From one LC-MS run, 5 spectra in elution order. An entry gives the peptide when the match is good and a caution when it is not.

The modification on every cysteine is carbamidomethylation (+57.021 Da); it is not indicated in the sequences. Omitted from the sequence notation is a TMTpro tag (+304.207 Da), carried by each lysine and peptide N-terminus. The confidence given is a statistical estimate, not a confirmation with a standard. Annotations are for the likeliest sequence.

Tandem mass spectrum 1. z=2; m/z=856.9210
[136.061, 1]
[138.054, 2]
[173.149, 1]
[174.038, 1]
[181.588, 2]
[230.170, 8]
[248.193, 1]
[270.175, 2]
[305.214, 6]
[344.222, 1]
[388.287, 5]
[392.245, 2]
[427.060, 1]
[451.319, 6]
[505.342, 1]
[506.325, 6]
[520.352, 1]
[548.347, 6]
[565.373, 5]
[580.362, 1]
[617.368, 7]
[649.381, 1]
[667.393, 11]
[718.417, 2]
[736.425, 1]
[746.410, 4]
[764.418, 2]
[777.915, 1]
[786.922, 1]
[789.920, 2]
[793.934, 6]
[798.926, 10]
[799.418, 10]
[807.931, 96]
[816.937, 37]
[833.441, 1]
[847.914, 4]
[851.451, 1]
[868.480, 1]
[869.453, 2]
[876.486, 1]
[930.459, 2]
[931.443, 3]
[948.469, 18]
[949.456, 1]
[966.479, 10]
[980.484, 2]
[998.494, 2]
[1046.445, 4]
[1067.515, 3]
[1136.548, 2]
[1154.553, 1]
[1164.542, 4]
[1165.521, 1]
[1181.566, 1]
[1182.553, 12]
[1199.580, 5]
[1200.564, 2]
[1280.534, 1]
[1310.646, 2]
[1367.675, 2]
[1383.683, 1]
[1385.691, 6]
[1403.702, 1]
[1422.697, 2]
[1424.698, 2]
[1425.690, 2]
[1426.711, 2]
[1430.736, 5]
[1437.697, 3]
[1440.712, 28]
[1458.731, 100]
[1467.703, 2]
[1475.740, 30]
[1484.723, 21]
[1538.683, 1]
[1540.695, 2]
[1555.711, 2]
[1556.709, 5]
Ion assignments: 451.319 y(1) +K; 580.362 y(2) +E; 667.393 y(3) +S; 869.453 y(5) +SD; 998.494 y(6) +E; 392.245 b(1) +S; 548.347 b(2) +R; 1046.445 b(6); 649.381 y(3)-H2O; 980.484 y(6)-H2O; 1067.515 y(7)-H3PO4; 617.368 b(3)-H3PO4; 746.410 b(4)-H3PO4; 833.441 b(5)-H3PO4; 948.469 b(6)-H3PO4; 1164.542 b(8)-H3PO4; 520.352 a(2); 807.931 parent-H3PO4++; 847.914 parent-H2O++; 305.214 cleaved tag
What it could be:
1. SRS[Phospho]ESDSEK | fairly confident
Calculated monoisotopic mass: 1711.8275 Da
Precursor error: -0.0 ppm
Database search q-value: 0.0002
Taxon: Mus musculus

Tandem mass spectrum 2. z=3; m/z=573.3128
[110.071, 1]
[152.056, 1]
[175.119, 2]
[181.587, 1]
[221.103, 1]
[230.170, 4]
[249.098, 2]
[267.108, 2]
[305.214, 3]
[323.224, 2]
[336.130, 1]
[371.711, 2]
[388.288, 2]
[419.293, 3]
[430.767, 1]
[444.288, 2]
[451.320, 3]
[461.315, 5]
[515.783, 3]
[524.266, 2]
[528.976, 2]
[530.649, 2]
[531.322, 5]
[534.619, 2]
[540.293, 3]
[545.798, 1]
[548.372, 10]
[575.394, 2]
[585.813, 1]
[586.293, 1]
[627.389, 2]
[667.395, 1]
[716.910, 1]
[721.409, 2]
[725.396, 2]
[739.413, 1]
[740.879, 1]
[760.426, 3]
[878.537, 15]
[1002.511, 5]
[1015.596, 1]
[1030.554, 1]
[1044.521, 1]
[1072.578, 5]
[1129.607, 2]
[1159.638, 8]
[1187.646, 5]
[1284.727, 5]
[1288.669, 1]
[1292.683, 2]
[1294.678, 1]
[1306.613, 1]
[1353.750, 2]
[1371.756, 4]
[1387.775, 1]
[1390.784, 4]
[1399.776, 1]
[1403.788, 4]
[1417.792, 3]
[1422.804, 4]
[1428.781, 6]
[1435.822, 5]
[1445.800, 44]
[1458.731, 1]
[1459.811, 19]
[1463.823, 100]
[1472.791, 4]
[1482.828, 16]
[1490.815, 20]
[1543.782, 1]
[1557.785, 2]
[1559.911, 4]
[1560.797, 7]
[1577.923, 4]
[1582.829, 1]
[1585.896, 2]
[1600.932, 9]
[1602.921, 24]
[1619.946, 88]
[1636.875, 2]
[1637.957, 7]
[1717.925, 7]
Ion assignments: 451.320 y(1) +K; 548.372 y(2) +P; 878.537 y(5) +SSR; 461.315 b(1) +R; 430.767 y(5)-H2O++; 1159.638 y(8)-H3PO4; 627.389 b(3)-H3PO4; 371.711 b(4)-H3PO4++; 1072.578 b(7)-H3PO4; 1717.925 parent; 305.214 cleaved tag
What it could be:
1. RPS[Phospho]DSSRPK | leaning
2. RPSDS[Phospho]SRPK | doubtful
Taxon: Mus musculus

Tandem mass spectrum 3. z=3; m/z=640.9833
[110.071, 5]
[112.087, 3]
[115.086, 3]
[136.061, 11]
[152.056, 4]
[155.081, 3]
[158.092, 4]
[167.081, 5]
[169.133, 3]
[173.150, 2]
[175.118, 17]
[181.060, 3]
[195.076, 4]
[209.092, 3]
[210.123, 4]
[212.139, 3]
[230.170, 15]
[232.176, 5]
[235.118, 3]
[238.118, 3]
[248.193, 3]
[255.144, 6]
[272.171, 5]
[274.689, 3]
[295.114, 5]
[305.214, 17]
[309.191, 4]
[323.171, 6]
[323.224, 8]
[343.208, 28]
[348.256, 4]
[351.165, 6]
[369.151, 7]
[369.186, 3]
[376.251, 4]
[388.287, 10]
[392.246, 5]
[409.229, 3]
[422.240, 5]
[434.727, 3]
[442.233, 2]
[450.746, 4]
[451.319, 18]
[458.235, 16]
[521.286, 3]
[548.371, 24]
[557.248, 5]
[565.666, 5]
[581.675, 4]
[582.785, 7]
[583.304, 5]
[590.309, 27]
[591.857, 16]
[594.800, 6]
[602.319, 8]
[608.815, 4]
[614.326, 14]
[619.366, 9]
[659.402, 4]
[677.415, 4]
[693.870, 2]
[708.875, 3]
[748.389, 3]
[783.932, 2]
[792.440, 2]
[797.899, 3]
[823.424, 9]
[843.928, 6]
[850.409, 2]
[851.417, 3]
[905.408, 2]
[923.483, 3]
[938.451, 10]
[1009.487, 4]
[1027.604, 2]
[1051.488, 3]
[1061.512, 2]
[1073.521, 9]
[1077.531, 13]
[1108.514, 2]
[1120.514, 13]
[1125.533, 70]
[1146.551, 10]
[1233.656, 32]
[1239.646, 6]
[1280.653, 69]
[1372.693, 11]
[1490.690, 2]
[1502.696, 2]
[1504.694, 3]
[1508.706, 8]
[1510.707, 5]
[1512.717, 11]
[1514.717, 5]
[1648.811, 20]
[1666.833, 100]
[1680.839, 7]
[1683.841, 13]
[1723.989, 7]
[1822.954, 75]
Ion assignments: 451.319 y(1) +K; 548.371 y(2) +P; 274.689 y(2)++; 677.415 y(3) +E; 792.440 y(4) +D; 923.483 y(5) +M; 1233.656 y(8) +PGR; 392.246 b(1) +S; 521.286 b(2) +E; 659.402 y(3)-H2O; 608.815 y(8)-NH3++; 590.309 b(3)-H3PO4; 450.746 b(6)-H3PO4++; 1146.551 b(8)-H3PO4; 112.087 immonium R-NH3; 305.214 cleaved tag
What it could be:
1. SES[Phospho]PGRMDEPK | fairly confident
Calculated monoisotopic mass: 1919.9309 Da
Precursor error: -1.5 ppm
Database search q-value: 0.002
Taxon: Mus musculus

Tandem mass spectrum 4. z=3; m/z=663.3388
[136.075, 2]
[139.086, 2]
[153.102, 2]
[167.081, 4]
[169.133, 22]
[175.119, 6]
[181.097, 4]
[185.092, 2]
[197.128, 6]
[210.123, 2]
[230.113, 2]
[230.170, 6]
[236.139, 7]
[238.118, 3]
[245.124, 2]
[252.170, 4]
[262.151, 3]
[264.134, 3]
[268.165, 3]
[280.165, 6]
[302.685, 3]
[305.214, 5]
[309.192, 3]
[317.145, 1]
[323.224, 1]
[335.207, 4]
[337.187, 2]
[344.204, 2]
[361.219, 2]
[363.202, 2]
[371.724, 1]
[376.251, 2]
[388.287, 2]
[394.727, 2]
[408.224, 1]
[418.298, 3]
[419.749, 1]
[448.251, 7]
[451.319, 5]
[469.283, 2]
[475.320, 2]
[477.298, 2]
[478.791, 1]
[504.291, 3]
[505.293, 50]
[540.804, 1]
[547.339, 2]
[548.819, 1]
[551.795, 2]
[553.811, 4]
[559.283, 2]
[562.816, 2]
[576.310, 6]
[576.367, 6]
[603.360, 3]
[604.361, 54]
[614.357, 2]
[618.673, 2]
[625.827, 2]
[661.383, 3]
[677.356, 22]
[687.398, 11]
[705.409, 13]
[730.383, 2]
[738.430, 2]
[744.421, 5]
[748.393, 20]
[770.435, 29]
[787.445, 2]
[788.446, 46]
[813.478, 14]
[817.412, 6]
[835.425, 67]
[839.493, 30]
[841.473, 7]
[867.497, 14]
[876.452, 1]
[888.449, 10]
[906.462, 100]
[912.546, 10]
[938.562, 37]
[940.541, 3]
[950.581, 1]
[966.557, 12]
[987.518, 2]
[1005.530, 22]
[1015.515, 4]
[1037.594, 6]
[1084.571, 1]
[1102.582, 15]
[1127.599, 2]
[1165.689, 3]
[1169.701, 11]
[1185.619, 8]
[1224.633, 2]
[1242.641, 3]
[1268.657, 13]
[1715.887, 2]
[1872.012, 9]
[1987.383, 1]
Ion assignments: 175.119 y(1) +R; 262.151 y(2) +S; 361.219 y(3) +V; 448.251 y(4) +S; 576.310 y(5) +Q; 677.356 y(6) +T; 748.393 y(7) +A; 835.425 y(8) +S; 906.462 y(9) +A; 1005.530 y(10) +V; 1102.582 y(11) +P; 551.795 y(11)++; 505.293 b(2) +EA; 604.361 b(3) +V; 705.409 b(4) +T; 245.124 y(2)-NH3; 559.283 y(5)-NH3; 730.383 y(7)-H2O; 817.412 y(8)-H2O; 888.449 y(9)-H2O; 987.518 y(10)-H2O; 1084.571 y(11)-H2O; 1185.619 y(12)-H3PO4; 687.398 b(4)-H2O; 788.446 b(5)-H3PO4; 477.298 a(2); 576.367 a(3); 169.133 int. PV-CO; 197.128 int. PV; 230.113 int. TQ; 268.165 int. PVA; 317.145 int. TQS; 305.214 cleaved tag
What it could be:
1. EAVTT[Phospho]PVASATQSVSR | confident
Calculated monoisotopic mass: 1986.9948 Da
Precursor error: -0.1 ppm
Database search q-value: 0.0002
Taxon: Mus musculus

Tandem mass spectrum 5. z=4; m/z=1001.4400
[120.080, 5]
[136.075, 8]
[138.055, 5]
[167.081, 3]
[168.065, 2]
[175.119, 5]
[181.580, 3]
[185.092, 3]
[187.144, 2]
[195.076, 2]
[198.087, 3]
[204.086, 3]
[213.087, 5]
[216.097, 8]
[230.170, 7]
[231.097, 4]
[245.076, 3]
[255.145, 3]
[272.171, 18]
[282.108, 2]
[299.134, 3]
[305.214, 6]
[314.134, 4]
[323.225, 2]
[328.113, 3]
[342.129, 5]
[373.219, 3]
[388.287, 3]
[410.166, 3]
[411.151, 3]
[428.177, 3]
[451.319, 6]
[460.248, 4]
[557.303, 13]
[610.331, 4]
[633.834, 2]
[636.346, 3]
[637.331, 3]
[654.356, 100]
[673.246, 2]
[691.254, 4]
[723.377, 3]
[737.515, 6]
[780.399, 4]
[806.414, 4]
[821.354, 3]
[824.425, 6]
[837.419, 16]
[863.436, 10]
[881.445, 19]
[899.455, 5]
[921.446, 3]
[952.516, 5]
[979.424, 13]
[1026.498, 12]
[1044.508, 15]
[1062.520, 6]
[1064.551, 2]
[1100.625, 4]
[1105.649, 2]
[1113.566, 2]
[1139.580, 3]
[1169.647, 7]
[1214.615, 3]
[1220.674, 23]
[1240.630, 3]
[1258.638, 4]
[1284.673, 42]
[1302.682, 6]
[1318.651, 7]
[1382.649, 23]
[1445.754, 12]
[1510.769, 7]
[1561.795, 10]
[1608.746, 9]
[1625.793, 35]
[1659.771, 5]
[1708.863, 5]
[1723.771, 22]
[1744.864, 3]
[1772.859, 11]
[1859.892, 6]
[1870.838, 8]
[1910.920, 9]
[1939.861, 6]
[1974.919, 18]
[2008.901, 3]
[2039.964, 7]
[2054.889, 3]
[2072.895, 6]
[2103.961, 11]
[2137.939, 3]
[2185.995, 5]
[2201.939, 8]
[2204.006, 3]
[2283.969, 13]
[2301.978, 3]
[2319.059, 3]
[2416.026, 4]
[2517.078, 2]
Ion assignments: 175.119 y(1) +R; 272.171 y(2) +P; 373.219 y(3) +T; 460.248 y(4) +S; 557.303 y(5) +P; 654.356 y(6) +P; 821.354 y(7) +S[Phospho]; 979.424 y(9) +GT; 737.515 b(1) +K; 1100.625 b(4) +SM[Oxidation]E; 1382.649 b(6) +S[Phospho]D; 1608.746 b(8) +PE; 1723.771 b(9) +D; 1870.838 b(10) +F; 2072.895 b(12) +SD; 2201.939 b(13) +E; 255.145 y(2)-NH3; 636.346 y(6)-H2O; 637.331 y(6)-NH3; 723.377 y(7)-H3PO4; 824.425 y(8)-H3PO4; 881.445 y(9)-H3PO4; 1044.508 y(10)-H3PO4; 1258.638 y(12)-H3PO4; 1169.647 b(5)-H3PO4; 1284.673 b(6)-H3PO4; 1318.651 b(6)-CH4SO; 1510.769 b(8)-H3PO4; 1625.793 b(9)-H3PO4; 1659.771 b(9)-CH4SO; 1772.859 b(10)-H3PO4; 1859.892 b(11)-H3PO4; 1939.861 b(11)-H2O; 1974.919 b(12)-H3PO4; 2008.901 b(12)-CH4SO; 2054.889 b(12)-H2O; 2103.961 b(13)-H3PO4; 2137.939 b(13)-CH4SO; 2319.059 b(15)-H3PO4; 167.081 int. PS-H2O; 185.092 int. PS; 198.087 int. TN-H2O; 213.087 int. DP; 216.097 int. TN; 231.097 int. ET; 245.076 int. ED; 342.129 int. DPE; 691.254 int. PEDFSD; 120.080 immonium F; 136.075 immonium Y; 305.214 cleaved tag
What it could be:
1. KSM[Oxidation]ES[Phospho]DPEDFSDETNTETLYGTS[Phospho]PPSTPR | fairly confident
2. KS[Phospho]M[Oxidation]ESDPEDFSDETNTETLYGTS[Phospho]PPSTPR | doubtful
Calculated monoisotopic mass: 4001.7300 Da
Precursor error: +0.2 ppm
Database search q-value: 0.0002

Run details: Biological source: Mus musculus. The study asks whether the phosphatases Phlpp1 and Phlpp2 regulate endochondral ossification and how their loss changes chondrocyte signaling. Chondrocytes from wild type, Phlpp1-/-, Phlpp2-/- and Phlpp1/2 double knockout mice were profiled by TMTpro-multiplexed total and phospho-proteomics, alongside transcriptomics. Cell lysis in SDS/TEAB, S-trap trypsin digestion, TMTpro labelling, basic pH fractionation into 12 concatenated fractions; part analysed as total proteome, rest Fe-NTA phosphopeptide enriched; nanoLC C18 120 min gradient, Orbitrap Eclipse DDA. The protease here was trypsin.